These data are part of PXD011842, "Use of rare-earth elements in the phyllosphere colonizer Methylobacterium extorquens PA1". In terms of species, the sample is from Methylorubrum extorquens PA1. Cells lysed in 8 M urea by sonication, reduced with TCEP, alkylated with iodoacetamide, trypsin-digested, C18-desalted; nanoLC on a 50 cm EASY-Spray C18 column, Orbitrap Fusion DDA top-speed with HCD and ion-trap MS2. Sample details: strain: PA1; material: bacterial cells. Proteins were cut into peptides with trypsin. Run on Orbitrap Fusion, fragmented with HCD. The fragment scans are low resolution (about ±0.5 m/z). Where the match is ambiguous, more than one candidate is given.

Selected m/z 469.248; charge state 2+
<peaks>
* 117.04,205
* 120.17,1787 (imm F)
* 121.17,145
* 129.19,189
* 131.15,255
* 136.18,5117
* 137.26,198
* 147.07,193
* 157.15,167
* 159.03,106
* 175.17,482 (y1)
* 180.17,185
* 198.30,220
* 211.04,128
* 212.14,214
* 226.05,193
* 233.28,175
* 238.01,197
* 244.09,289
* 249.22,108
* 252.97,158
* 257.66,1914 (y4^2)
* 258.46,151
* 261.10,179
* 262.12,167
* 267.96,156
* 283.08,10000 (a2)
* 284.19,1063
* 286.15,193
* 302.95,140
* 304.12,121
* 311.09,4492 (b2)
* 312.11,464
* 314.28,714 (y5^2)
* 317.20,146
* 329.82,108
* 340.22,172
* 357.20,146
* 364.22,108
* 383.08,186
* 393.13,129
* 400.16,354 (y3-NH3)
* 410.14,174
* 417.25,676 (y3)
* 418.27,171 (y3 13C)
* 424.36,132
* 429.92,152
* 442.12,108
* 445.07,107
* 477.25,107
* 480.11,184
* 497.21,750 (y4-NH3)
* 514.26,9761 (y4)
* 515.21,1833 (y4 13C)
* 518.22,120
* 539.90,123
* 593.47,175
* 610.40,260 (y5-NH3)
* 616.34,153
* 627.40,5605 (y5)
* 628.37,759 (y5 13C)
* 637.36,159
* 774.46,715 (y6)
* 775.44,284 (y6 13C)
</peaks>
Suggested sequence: YFLPNQR
Confidence: very strong
PTMs: none; Chemical formula: C44H64N12O11; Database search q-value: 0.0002; Protein's organism: Methylorubrum extorquens